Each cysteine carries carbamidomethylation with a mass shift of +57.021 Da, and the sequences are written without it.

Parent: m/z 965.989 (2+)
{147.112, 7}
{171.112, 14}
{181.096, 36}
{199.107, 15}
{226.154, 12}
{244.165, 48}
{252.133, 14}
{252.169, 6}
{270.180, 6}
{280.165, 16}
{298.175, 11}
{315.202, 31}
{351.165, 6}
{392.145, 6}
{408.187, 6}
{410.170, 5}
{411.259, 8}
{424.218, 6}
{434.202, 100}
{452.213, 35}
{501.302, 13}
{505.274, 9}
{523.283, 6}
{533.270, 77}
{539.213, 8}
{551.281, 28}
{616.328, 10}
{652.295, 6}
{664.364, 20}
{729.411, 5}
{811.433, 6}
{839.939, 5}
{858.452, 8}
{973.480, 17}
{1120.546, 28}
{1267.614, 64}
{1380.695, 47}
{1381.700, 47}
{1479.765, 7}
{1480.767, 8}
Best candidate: (pyro)-QAAPTVIFFDEIDSVAPK - almost certain
Molecular formula: C90H135N19O28; Bonds covered: 13 of 17; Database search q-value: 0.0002; Measured neutral mass: 1929.963 Da; Residues the ladder does not order: Q1-P4, S14-V15
Peak labels: 147.11 = y1, 171.11 = int. VA, 181.10 = int. PT-H2O, 199.11 = int. PT, 226.15 = y2-H2O, 244.17 = y2, 298.18 = y3-NH3, 315.20 = y3, 351.17 = b4, 392.15 = int. FDE, 410.17 = int. FFD, 411.26 = int. PTVI, 424.22 = a5, 434.20 = b5-H2O, 452.21 = b5, 501.30 = y5, 523.28 = a6, 533.27 = b6-H2O, 539.21 = int. FFDE, 551.28 = b6, 616.33 = y6, 664.36 = b7, 729.41 = y7, 811.43 = b8, 858.45 = y8, 973.48 = y9, 1120.55 = y10, 1267.61 = y11, 1380.70 = y12, 1381.70 = y12 13C, 1479.77 = y13, 1480.77 = y13 13C

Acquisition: The sample comes from Methanococcus maripaludis. Sample conditions: material: Strep-Tactin affinity-purified protein complexes. Digested with trypsin. Run on Orbitrap Fusion Lumos.